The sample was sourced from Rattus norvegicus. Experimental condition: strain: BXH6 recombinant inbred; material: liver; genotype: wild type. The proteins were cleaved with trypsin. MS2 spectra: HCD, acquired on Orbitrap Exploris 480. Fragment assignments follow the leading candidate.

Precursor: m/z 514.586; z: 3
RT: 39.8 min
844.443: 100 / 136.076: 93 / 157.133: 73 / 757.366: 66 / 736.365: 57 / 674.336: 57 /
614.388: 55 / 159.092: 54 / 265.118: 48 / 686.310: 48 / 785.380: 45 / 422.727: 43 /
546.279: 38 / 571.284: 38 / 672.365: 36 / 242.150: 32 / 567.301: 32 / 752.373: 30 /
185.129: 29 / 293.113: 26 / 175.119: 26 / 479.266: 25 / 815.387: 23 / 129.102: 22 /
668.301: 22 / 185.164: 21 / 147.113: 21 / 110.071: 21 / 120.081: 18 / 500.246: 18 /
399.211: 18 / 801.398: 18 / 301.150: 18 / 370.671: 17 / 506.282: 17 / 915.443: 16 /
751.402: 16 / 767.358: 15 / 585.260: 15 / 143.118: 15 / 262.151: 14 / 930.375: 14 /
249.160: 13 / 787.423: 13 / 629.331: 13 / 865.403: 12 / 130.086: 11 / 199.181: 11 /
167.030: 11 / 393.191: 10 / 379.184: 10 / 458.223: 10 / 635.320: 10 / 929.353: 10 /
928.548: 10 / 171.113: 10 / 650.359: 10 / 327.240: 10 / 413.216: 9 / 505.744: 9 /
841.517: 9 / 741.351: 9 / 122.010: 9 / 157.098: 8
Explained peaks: 147.113 is y1 +K, 413.216 is y3 +HE, 500.246 is y4 +S, 571.284 is y5 +A, 757.366 is y6 +W, 379.184 is y6++, 585.260 is b5, 686.310 is b6 +T, 785.380 is b7 +V, 393.191 is b7++, 129.102 is y1-H2O, 130.086 is y1-NH3, 370.671 is y6-NH3++, 668.301 is b6-H2O, 767.358 is b7-H2O, 110.071 is imm. H, 159.092 is imm. W
Candidates, best first: {"[Acetyl]-AERDATVWASHEK": 0.99}
Modified residues: acetylation on the N-terminus
Molecular formula: C66H100N20O23
Calculated mass: 1540.7270 Da
Bond coverage: 7 of 12
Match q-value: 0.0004
Precursor neutral mass: 1540.736 Da
Order taken from the database: A1-A5, H11-E12